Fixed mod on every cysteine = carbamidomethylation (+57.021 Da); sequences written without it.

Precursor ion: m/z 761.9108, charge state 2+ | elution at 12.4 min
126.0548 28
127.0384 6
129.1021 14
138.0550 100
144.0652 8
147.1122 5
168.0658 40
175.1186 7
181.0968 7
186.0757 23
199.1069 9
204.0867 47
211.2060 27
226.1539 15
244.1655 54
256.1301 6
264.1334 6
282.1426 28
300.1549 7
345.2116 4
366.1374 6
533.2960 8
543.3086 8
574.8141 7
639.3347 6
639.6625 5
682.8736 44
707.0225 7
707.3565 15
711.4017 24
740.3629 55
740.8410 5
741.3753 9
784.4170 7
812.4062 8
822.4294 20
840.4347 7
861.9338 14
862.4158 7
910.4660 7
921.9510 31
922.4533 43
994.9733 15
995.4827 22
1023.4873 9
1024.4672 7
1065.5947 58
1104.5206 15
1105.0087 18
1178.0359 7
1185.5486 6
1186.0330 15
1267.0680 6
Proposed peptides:
  SAPTTPKEPAPTTPK | 99%
Elemental formula: C67H111N17O23
Cleavages seen: 9 of 14
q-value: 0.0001
From protein: Proteoglycan 4 (PRG4, Q92954)
Location: 427-441
Organism: Homo sapiens
Fragment annotation:
y1: 147.1122
y2: 244.1655
y3: 345.2116
y5: 543.3086
y7: 711.4017
y8: 840.4347
y10: 1065.5947
y10++: 533.2960
y13++: 682.8736
b3: 256.1301
b8: 812.4062
y1-H2O: 129.1021
y2-H2O: 226.1539
y8-H2O: 822.4294
y11-H2O++: 574.8141
a8: 784.4170
int PTT-H2O: 282.1426
int PTT: 300.1549

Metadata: In terms of species, the sample is from Homo sapiens. Conditions of this sample: material: aortic valve leaflet; extract: 4 M guanidine hydrochloride extract (core matrisome), deglycosylated. Protein cleavage by trypsin. Fragmentation by HCD; spectra measured on Q Exactive HF.